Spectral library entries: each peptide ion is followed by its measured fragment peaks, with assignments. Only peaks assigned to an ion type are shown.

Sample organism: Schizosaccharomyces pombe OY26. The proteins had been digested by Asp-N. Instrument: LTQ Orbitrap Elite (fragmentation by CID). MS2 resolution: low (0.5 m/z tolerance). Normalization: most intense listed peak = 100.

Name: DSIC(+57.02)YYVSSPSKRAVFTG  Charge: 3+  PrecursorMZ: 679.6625
> 568.8 -- 8 [y11^2]
> 612.4 -- 24 [y16^3]
> 639.3 -- 6 [b5]
> 700.1 -- 25 [y13^2]
> 761.4 -- 29 [y7-NH3]
> 781.5 -- 53 [y14^2]
> 861.6 -- 100 [y15^2]
> 918.1 -- 23 [y16^2]
Estimated confidence: 0.99